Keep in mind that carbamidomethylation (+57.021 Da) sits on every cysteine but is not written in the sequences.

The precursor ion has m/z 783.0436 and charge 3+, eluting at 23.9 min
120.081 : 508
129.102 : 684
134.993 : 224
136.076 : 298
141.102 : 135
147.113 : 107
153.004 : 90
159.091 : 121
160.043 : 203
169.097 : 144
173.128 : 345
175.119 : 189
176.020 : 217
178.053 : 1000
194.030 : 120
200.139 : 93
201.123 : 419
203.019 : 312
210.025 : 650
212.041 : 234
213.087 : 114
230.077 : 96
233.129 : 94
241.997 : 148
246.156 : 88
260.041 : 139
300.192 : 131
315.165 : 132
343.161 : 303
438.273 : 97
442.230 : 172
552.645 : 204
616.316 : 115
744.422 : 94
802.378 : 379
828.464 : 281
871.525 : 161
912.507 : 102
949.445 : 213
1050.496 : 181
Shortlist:
1) TVVYSTSPDISFTFGEQNQAR | 0.90
Mass error: -1.6 ppm; Share of listed intensity explained: 31%; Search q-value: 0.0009; Source protein: Ecto-ADP-ribosyltransferase 3 (Art3, Q8R2G4); Measured neutral mass: 2346.109 Da; Residues the ladder does not order: T1-V2, Y4-F12, G15-E16, Q17-Q19
Assignments: 120.081 -> immonium F, 136.076 -> immonium Y, 173.128 -> a2, 175.119 -> y1, 201.123 -> b2, 246.156 -> y2, 300.192 -> b3, 616.316 -> y5, 802.378 -> y7, 949.445 -> y8, 1050.496 -> y9

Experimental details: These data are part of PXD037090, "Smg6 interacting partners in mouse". The sample derives from Mus musculus. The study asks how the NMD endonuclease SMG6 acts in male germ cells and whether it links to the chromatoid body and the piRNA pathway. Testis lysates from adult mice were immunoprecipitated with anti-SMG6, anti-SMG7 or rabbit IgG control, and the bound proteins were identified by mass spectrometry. Sample details: material: testis lysate; treatment: immunoprecipitation with anti-SMG7. The digestion used trypsin. Mass spectrometer LTQ Orbitrap Elite, fragmentation HCD.